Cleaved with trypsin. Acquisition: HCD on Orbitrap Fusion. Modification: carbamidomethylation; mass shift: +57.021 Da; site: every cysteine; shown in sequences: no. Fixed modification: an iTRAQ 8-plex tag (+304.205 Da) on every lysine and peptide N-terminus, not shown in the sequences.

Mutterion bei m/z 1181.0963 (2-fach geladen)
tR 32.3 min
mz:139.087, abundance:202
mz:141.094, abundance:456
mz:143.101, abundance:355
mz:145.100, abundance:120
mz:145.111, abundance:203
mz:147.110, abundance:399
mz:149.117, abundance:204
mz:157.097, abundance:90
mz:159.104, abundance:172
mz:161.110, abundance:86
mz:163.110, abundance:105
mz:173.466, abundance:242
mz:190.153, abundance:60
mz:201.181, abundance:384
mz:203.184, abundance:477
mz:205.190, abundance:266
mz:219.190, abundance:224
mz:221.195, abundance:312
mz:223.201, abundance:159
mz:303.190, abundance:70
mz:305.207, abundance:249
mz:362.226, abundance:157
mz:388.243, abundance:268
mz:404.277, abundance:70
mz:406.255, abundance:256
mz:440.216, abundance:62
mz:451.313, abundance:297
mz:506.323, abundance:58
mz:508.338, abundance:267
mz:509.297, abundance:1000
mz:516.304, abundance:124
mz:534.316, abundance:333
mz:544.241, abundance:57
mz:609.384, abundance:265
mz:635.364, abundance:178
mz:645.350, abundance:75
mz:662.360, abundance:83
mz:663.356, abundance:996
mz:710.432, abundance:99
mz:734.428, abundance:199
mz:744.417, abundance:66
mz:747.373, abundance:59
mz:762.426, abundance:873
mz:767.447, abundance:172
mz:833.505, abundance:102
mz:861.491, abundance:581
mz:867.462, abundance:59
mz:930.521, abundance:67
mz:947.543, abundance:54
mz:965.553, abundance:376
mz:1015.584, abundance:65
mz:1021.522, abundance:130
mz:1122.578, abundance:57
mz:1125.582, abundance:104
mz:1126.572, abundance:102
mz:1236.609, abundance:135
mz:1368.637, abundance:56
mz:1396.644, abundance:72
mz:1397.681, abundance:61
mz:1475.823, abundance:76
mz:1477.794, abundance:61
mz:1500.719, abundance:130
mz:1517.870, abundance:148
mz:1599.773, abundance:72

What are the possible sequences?
TQEVVCTNCPTGTTGK (near certain, 99%)

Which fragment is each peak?
406.26 [b1], 451.31 [y1], 506.32 [a2], 508.34 [y2], 516.30 [b2-H2O], 534.32 [b2], 609.38 [y3], 635.36 [a3], 645.35 [b3-H2O], 663.36 [b3], 710.43 [y4], 734.43 [a4], 744.42 [b4-H2O], 762.43 [b4], 767.45 [y5], 833.51 [a5], 861.49 [b5], 947.54 [y7-H2O], 965.55 [y7], 1021.52 [b6], 1122.58 [b7], 1125.58 [y8], 1236.61 [b8], 1396.64 [b9], 1500.72 [y11], 1599.77 [y12]

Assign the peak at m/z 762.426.
m/z 762.426, ion b4, the first 4 residues (TQEV), charge 1+.